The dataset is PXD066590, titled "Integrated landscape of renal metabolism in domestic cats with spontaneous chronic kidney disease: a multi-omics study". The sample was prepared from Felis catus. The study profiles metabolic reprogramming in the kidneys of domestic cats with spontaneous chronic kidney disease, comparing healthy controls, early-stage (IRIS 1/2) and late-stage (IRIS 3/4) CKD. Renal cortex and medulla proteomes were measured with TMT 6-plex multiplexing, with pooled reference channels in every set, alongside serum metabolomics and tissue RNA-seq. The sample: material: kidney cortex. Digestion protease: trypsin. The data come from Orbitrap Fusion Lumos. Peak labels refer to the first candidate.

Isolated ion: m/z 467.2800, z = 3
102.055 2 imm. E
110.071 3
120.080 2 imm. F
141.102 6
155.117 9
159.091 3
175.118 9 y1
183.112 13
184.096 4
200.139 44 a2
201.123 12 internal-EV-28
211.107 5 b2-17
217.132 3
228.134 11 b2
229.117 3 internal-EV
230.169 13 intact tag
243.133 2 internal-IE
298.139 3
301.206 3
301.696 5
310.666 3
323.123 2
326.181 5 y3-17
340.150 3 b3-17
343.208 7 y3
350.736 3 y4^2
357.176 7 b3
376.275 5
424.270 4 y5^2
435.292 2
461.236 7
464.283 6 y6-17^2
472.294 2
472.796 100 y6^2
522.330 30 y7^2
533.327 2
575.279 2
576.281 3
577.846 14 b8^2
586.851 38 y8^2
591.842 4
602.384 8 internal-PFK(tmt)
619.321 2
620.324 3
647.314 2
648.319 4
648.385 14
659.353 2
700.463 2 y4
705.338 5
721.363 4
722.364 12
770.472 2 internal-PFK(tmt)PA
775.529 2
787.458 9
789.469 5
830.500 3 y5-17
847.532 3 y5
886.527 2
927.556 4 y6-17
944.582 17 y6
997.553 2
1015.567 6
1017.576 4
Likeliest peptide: NIEVPFK(tmt)PAR
Chance of being right: 99%
Other possibilities: none
Modifications: a TMT 6/10/11-plex tag on K7
Molecular formula: C62[13C]4H107N16[15N]O16
Monoisotopic mass: 1398.8186 Da
Bonds covered: 8 of 9
Protein: Iron-responsive element-binding protein 1 (ACO1, A0ABI7X6T6)
Residues: 73-82
Protein's organism: Felis catus
Neutral mass: 1398.818 Da